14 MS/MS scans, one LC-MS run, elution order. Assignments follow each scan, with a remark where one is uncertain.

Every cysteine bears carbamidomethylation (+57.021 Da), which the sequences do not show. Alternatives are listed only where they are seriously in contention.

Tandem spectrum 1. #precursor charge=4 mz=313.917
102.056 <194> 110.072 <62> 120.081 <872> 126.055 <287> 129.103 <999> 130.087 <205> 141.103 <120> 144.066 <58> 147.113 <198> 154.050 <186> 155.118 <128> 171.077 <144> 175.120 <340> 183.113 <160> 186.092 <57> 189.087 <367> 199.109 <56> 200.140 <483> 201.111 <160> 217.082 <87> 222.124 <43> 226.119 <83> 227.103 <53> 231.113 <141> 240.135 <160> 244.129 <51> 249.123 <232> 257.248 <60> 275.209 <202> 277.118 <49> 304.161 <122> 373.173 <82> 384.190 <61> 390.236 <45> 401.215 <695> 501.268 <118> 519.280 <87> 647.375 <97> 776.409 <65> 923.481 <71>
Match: LSEFEKEDKK, probability 0.99
Fragment annotation: {"102.056": "E immonium", "120.081": "F immonium", "129.103": "y1-H2O", "130.087": "y1-NH3", "147.113": "y1", "183.113": "b2-H2O", "275.209": "y2", "373.173": "internal-KED", "390.236": "y3", "501.268": "y4-H2O", "519.280": "y4", "647.375": "y5", "776.409": "y6", "923.481": "y7"}

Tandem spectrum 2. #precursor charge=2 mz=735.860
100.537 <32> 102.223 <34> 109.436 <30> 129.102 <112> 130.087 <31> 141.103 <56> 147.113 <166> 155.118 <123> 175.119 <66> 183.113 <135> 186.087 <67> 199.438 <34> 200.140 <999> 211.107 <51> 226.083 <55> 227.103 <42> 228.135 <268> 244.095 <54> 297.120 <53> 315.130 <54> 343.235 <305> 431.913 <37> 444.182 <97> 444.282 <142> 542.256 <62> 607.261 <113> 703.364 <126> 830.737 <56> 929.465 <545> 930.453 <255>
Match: NIENAPEGSDTPVK, probability 0.90
Fragment annotation: {"129.102": "y1-H2O", "130.087": "y1-NH3", "147.113": "y1", "186.087": "internal-NA", "200.140": "a2", "211.107": "b2-NH3", "226.083": "internal-EN-H2O", "227.103": "internal-PE", "228.135": "b2", "244.095": "internal-EN", "297.120": "internal-ENA-H2O", "315.130": "internal-ENA", "343.235": "y3", "444.282": "y4", "542.256": "b5", "703.364": "y7", "929.465": "y9"}

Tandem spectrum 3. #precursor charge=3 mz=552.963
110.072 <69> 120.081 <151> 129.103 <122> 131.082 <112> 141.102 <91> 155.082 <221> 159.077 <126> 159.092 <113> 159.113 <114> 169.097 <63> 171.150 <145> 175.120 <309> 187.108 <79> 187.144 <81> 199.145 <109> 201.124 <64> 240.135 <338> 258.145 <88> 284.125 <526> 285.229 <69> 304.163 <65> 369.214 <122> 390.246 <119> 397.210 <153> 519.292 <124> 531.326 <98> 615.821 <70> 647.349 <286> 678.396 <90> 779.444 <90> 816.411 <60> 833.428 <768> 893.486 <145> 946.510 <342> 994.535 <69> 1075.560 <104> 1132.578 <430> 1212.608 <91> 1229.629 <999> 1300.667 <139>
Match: ASVVAPGEIWQESKR, probability 0.99
Fragment annotation: {"131.082": "a2", "141.102": "internal-AP-CO", "155.082": "internal-PG", "159.077": "b2", "159.092": "W immonium", "159.113": "internal-SV-CO", "169.097": "internal-AP", "171.150": "internal-VV-CO", "175.120": "y1", "187.108": "internal-SV", "199.145": "internal-VV", "240.135": "b3-H2O", "258.145": "b3", "284.125": "internal-PGE", "390.246": "y3", "397.210": "internal-PGEI", "519.292": "y4", "647.349": "y5", "833.428": "y6", "946.510": "y7", "1075.560": "y8", "1132.578": "y9", "1212.608": "y10-NH3", "1229.629": "y10", "1300.667": "y11"}

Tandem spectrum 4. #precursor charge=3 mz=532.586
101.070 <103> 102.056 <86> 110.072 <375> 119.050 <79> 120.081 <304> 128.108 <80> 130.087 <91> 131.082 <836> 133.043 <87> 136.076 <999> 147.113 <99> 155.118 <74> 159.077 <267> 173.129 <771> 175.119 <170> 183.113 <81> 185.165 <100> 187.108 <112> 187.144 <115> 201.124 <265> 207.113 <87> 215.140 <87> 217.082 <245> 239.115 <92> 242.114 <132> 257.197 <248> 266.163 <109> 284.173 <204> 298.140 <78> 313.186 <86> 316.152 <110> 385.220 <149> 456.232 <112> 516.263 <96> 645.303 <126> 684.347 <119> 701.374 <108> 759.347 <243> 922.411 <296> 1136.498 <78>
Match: SATVTDVYNEMTHK, probability 0.99
Fragment annotation: {"102.056": "E immonium", "110.072": "H immonium", "130.087": "y1-NH3", "131.082": "a2", "136.076": "Y immonium", "147.113": "y1", "159.077": "b2", "173.129": "internal-TV-CO", "183.113": "internal-TV-H2O", "201.124": "internal-TV", "217.082": "internal-TD", "239.115": "internal-TH", "242.114": "b3-H2O", "266.163": "y2-H2O", "284.173": "y2", "298.140": "internal-VTD-H2O", "316.152": "internal-VTD", "385.220": "y3", "516.263": "y4", "645.303": "y5", "759.347": "y6", "922.411": "y7", "1136.498": "y9"}

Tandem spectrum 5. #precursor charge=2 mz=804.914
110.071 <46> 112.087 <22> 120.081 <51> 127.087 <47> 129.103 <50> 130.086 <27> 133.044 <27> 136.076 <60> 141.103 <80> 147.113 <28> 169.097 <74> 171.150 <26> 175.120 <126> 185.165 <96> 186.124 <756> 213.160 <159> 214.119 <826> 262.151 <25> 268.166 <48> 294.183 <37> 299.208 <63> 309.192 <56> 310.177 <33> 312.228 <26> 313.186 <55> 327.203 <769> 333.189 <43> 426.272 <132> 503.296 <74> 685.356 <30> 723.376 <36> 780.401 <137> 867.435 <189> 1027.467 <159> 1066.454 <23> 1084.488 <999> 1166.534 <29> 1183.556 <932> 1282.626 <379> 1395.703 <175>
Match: NVLVVGCSGGYGLASR, probability 0.99
Fragment annotation: {"112.087": "R-NH3 immonium", "133.044": "C(cam) immonium", "136.076": "Y immonium", "175.120": "y1", "185.165": "internal-VL-CO", "186.124": "a2", "213.160": "internal-VL", "214.119": "b2", "262.151": "y2", "299.208": "a3", "309.192": "b3-H2O", "310.177": "b3-NH3", "312.228": "internal-VLV", "327.203": "b3", "333.189": "y3", "426.272": "b4", "503.296": "y5", "723.376": "y7", "780.401": "y8", "867.435": "y9", "1027.467": "y10", "1084.488": "y11", "1166.534": "y12-NH3", "1183.556": "y12", "1282.626": "y13", "1395.703": "y14"}

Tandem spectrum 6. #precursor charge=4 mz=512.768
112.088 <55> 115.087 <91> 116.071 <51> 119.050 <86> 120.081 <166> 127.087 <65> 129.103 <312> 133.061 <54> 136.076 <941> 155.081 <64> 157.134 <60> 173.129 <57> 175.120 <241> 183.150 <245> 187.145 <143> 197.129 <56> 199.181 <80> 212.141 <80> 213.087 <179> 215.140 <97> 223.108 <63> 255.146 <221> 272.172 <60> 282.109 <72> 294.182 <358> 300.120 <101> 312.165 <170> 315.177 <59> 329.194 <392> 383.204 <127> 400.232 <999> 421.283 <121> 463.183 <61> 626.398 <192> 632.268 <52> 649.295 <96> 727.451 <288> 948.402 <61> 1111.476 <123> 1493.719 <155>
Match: YKQDNPDSYPLTILAGPR, probability 0.98
Fragment annotation: {"112.088": "R-NH3 immonium", "127.087": "internal-GP-CO", "136.076": "Y immonium", "155.081": "internal-GP", "175.120": "y1", "187.145": "internal-LT-CO", "197.129": "internal-LT-H2O", "213.087": "internal-PD", "215.140": "internal-LT", "255.146": "y2-NH3", "272.172": "y2", "282.109": "internal-PDS-H2O", "300.120": "internal-PDS", "312.165": "y3-NH3", "329.194": "y3", "383.204": "y4-NH3", "400.232": "y4", "463.183": "internal-PDSY", "626.398": "y6", "632.268": "b5-NH3", "649.295": "b5", "727.451": "y7", "948.402": "b8", "1111.476": "b9"}

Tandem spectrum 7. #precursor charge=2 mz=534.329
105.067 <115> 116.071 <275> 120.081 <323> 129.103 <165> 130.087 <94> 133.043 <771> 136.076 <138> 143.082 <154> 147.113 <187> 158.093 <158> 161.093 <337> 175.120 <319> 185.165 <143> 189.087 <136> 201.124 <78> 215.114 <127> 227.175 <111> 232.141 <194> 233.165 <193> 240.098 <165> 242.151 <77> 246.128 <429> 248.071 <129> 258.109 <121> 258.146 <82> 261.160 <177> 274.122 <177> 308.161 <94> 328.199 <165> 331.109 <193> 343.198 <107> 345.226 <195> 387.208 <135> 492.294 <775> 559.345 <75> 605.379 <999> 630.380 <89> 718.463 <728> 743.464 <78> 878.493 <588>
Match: NPILAGILEK, probability 0.90
Fragment annotation: {"129.103": "y1-H2O", "130.087": "y1-NH3", "147.113": "y1", "258.146": "y2-H2O", "308.161": "b3-NH3", "559.345": "y5", "630.380": "y6", "743.464": "y7"}

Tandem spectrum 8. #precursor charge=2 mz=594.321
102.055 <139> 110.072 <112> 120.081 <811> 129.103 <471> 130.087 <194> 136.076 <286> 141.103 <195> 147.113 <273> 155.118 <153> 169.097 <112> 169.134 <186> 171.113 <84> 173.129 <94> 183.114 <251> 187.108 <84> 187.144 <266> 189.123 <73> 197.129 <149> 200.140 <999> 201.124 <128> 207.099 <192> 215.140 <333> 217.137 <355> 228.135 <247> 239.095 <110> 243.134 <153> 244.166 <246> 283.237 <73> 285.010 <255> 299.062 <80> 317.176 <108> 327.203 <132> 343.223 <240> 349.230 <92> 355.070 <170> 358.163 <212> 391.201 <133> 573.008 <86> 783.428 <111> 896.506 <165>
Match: NILEDIVM[Oxidation]PK, probability 0.90
Fragment annotation: {"102.055": "E immonium", "129.103": "y1-H2O", "130.087": "y1-NH3", "147.113": "y1", "200.140": "a2", "228.135": "b2", "244.166": "y2", "327.203": "y3-CH4SO", "358.163": "internal-LED", "391.201": "y3", "783.428": "y7-CH4SO", "896.506": "y8-CH4SO"}

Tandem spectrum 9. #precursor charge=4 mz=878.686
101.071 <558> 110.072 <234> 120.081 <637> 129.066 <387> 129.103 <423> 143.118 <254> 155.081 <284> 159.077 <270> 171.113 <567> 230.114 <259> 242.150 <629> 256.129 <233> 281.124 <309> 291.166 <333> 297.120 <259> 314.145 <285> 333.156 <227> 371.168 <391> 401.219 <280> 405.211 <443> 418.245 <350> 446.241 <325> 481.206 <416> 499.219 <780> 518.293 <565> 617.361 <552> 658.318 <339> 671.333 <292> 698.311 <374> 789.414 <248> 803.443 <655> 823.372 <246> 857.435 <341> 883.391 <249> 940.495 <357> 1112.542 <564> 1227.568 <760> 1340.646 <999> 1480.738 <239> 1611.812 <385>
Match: IGAFGLTEPGAGTDAQGQQTTAVLDGDHWVLNGSK, probability 0.90
Fragment annotation: {"101.071": "Q immonium", "110.072": "H immonium", "120.081": "F immonium", "129.066": "internal-GA", "129.103": "y1-H2O", "143.118": "a2", "155.081": "internal-PG", "159.077": "internal-GT", "171.113": "b2", "230.114": "internal-QT", "242.150": "b3", "291.166": "y3", "314.145": "internal-QGQ", "333.156": "internal-GAFG", "405.211": "y4", "418.245": "a5", "446.241": "b5", "499.219": "internal-PGAGTD", "518.293": "y5", "617.361": "y6", "789.414": "b8", "803.443": "y7", "940.495": "y8", "1112.542": "y10", "1227.568": "y11", "1340.646": "y12", "1611.812": "y15"}

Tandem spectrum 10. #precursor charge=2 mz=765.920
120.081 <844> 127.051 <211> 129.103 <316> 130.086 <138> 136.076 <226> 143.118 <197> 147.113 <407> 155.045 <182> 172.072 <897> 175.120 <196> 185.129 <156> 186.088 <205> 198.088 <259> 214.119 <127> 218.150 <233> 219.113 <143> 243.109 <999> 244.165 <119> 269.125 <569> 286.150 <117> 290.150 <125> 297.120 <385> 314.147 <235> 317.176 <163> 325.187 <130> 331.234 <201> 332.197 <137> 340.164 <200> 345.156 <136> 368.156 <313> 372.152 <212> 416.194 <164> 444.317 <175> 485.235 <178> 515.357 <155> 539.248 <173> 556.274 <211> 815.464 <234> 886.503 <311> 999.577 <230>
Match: GNAAAFIANADALLAK, probability 0.99
Fragment annotation: {"120.081": "F immonium", "129.103": "y1-H2O", "130.086": "y1-NH3", "147.113": "y1", "155.045": "b2-NH3", "172.072": "b2", "185.129": "internal-IA", "186.088": "internal-NA", "214.119": "internal-AAA", "218.150": "y2", "219.113": "internal-AF", "243.109": "b3", "286.150": "a4", "290.150": "internal-AAF", "297.120": "b4-NH3", "314.147": "b4", "331.234": "y3", "332.197": "internal-AFI", "368.156": "b5-NH3", "372.152": "internal-ANAD", "444.317": "y4", "515.357": "y5", "815.464": "y8", "886.503": "y9", "999.577": "y10"}

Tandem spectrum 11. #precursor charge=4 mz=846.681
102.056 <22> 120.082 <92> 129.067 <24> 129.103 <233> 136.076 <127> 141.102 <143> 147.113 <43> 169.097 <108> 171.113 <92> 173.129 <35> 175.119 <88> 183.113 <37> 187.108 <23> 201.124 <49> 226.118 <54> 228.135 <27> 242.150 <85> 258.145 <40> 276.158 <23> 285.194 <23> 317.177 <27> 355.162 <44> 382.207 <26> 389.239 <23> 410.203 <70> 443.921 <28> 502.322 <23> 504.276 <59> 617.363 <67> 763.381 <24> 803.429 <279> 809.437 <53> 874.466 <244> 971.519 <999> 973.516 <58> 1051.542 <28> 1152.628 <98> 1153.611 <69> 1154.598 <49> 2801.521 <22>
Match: INKDDATSIDVSLSDGYKEFTIPAGELEVTR, probability 0.60
Fragment annotation: {"102.056": "E immonium", "120.082": "F immonium", "129.067": "internal-AG", "136.076": "Y immonium", "141.102": "internal-PA-CO", "169.097": "internal-PA", "173.129": "internal-SI-CO", "175.119": "y1", "183.113": "internal-SI-H2O", "187.108": "internal-VS", "201.124": "internal-SI", "226.118": "internal-PAG", "228.135": "b2", "258.145": "internal-KE", "355.162": "internal-PAGE", "504.276": "y4", "617.363": "y5", "803.429": "y7", "874.466": "y8", "971.519": "y9"}
Probable second peptide in the scan: IGAANLTELSGYLLEK (2+), giving y1 147.113, b2 171.113, b3 242.150, y2 276.158, y3 389.239, y4 502.322, y7 809.437

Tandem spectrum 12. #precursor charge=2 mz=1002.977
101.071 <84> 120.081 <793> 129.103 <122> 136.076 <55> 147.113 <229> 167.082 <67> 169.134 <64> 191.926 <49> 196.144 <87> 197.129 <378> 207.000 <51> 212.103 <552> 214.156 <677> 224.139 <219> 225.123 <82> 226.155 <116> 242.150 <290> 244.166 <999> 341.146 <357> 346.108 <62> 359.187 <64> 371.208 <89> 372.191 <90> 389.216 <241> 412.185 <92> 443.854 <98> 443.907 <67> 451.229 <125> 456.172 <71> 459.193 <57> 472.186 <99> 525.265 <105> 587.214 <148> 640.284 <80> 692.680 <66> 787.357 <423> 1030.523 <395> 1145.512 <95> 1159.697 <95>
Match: QLFPNMEDPQDALFDPK, probability 0.90
Fragment annotation: {"101.071": "a1", "120.081": "F immonium", "129.103": "y1-H2O", "147.113": "y1", "212.103": "internal-PN", "214.156": "a2", "224.139": "b2-H2O", "225.123": "b2-NH3", "226.155": "y2-H2O", "242.150": "b2", "244.166": "y2", "341.146": "internal-DPQ", "359.187": "y3", "371.208": "b3-H2O", "372.191": "b3-NH3", "389.216": "b3", "412.185": "internal-PQDA", "456.172": "internal-DPQD", "472.186": "internal-PNME", "525.265": "internal-PQDAL", "587.214": "internal-PNMED", "1030.523": "y9"}

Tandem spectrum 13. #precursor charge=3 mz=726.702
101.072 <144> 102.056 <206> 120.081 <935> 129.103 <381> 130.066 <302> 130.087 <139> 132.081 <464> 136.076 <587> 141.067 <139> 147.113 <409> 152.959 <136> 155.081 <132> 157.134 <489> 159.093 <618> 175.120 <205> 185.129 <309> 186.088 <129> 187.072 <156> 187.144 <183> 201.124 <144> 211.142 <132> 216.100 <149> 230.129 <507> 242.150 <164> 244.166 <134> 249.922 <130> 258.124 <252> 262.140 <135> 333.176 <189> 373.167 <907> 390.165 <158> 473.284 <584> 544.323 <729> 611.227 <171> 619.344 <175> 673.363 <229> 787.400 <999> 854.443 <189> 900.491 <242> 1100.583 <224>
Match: LATTGYWDAVEALNEAGGAIR, probability 0.90
Fragment annotation: {"102.056": "E immonium", "136.076": "Y immonium", "157.134": "a2", "159.093": "W immonium", "175.120": "y1", "185.129": "b2", "186.088": "internal-AGG", "187.072": "internal-DA", "242.150": "internal-GAI", "473.284": "y5", "544.323": "y6", "673.363": "y7", "787.400": "y8", "900.491": "y9", "1100.583": "y11"}

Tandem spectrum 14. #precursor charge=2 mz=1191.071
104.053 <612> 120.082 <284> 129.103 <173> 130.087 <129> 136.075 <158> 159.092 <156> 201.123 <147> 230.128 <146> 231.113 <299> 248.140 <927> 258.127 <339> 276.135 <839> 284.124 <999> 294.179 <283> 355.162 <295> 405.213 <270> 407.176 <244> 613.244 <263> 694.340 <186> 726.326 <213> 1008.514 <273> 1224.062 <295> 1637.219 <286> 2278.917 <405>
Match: QFMPADAEELELALEDGVEFK, probability 0.60
Fragment annotation: {"104.053": "M immonium", "120.082": "F immonium", "129.103": "y1-H2O", "130.087": "y1-NH3", "248.140": "a2", "258.127": "b2-H2O", "276.135": "b2", "284.124": "internal-PAD", "294.179": "y2", "355.162": "internal-PADA", "405.213": "y3-H2O", "407.176": "b3", "613.244": "internal-PADAEE", "694.340": "y6"}

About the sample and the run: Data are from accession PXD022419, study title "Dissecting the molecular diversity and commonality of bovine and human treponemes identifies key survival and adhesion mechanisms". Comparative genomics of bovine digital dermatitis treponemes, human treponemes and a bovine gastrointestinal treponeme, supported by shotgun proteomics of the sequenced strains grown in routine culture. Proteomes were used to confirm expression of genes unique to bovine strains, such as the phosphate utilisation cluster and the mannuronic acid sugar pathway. Conditions of this sample: material: cell pellet. The protease used was trypsin. Instrument | Q Exactive.